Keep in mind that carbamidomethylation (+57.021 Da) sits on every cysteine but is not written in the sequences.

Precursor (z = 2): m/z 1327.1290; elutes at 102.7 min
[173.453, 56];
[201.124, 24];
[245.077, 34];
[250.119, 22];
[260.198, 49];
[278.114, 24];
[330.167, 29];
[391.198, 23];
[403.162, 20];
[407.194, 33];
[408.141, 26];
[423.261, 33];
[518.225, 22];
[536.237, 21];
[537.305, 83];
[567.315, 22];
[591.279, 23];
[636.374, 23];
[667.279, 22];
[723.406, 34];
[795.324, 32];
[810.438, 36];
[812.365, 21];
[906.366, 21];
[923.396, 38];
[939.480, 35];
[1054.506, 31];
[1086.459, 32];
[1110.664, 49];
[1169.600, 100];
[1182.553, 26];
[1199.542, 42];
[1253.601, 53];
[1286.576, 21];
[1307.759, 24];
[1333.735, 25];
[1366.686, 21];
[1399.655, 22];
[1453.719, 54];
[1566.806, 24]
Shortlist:
1) KYDEMQQYLSLAQDESSVNYLK isolated at M+1	very likely
Modifications: none; Share of listed intensity explained: 68%; Measured neutral mass: 2652.243 Da (M+1 peak)
Peak identities: int. LS 201.124, int. DE 245.077, int. NY-28 250.119, y2 260.198, int. NY 278.114, int. NYL 391.198, b3 407.194, int. YDE 408.141, y3 423.261, b4-18 518.225, b4 536.237, y4 537.305, y5 636.374, b5 667.279, y6 723.406, y7 810.438, b7-17 906.366, b7 923.396, y8 939.480, y9 1054.506, b8 1086.459, b9 1199.542, y11 1253.601, b10 1286.576, y12 1366.686, b11 1399.655, y13 1453.719, y14 1566.806

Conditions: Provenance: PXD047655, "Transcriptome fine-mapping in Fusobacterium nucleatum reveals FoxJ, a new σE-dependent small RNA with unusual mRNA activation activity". The biological source of the sample is Fusobacterium nucleatum subsp. nucleatum ATCC 23726. Enzyme used for proteolysis: trypsin. MS instrument: Orbitrap Fusion | fragmentation: HCD.